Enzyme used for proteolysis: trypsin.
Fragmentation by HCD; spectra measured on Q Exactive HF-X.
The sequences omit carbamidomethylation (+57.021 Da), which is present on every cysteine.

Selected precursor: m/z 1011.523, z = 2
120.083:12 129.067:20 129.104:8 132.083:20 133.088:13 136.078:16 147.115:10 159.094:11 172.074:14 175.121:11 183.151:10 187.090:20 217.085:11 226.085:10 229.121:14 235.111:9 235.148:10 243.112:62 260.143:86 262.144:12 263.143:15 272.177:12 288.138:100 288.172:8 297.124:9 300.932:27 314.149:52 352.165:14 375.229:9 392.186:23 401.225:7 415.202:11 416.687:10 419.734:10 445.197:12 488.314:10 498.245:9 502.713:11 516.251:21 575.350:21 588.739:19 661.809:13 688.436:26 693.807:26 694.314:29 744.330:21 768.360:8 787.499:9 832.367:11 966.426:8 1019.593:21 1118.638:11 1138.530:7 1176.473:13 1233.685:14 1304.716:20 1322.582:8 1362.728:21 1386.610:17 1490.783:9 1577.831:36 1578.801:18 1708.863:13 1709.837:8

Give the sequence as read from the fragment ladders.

The precursor ion at m/z 1011.523 carries charge 2+, so its neutral mass is 2021.031 Da.

From a start of water plus a proton (19.018), the y ions read from the C-terminal end:
y1 147.115: +128.097 = K
y2 262.144: +115.029 = D
y3 375.229: +113.085 = L/I
y4 488.314: +113.085 = L/I
y5 575.350: +87.036 = S
y6 688.436: +113.086 = L/I
y7 787.499: +99.063 = V
y9 1019.593: +232.094 = tentatively M + T, order unknown
y11 1233.685: +214.092 = tentatively D + V, order unknown
y12 1362.728: +129.043 = E
y13 1490.783: +128.055 = Q
y14 1577.831: +87.048 = S
y15 1708.863: +131.032 = M
Last y -> MH+ (whole peptide): 313.18 = a gap (residues unknown)

Series: b; read from: N-terminus; start: a proton (1.007):
b2 172.074: +171.067 = tentatively G + N, order unknown
b3 243.112: +71.038 = A
b4 314.149: +71.037 = A
b5 445.197: +131.048 = M

From these steps alone: (171.067 Da)AAMSQE(214.092 Da)(232.094 Da)VLSLLDK. Leu and Ile weigh the same, so both are written L.

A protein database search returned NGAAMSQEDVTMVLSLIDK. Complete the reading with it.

- NG: calculated 171.064, observed 171.067
- DV: calculated 214.095, observed 214.092
- TM: calculated 232.088, observed 232.094
The peptide's calculated mass is 2020.981 Da.

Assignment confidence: high
Assigned peaks: 129.104: y(1)-18, 147.115: y(1), 172.074: b(2), 226.085: b(3)-17, 243.112: b(3), 262.144: y(2), 297.124: b(4)-17, 314.149: b(4), 375.229: y(3), 445.197: b(5), 488.314: y(4), 575.350: y(5), 688.436: y(6), 787.499: y(7), 1019.593: y(9), 1118.638: y(10), 1233.685: y(11), 1362.728: y(12), 1490.783: y(13), 1577.831: y(14), 1708.863: y(15)